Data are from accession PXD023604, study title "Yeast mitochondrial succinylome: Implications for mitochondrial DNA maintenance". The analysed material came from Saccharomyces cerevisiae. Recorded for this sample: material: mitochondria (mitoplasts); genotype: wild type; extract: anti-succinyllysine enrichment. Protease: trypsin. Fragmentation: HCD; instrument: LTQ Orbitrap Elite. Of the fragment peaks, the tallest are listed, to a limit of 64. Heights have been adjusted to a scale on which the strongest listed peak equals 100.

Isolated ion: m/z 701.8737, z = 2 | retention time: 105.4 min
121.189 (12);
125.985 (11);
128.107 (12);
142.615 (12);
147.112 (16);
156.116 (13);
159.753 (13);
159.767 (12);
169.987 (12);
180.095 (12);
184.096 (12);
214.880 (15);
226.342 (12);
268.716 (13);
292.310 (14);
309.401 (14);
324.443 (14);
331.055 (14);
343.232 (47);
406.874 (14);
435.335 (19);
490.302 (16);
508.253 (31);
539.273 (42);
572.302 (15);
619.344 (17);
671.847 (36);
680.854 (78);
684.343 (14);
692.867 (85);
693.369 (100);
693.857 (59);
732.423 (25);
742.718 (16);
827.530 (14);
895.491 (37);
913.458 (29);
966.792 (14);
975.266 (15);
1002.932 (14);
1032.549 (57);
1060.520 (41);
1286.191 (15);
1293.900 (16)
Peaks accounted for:
147.112 → y1 +K
343.232 → y3 +PV
490.302 → y4 +F
619.344 → y5 +E
732.423 → y6 +I
895.491 → y7 +Y
1032.549 → y8 +H
508.253 → b4
1060.520 → b8
572.302 → y9-NH3(2+)
692.867 → p-H2O(2+)
693.369 → p-H2O(2+) iso1
Best hit: ELQHYIEFPVK (0.99)
Precursor mass error: +2.6 ppm; Backbone bonds with an ion: 7 of 10; Protein: Glycerol-3-phosphate dehydrogenase, mitochondrial (GUT2, P32191); Organism: Saccharomyces cerevisiae; Precursor neutral mass: 1401.733 Da; Order not shown by the fragments: E1-Q3, P9-V10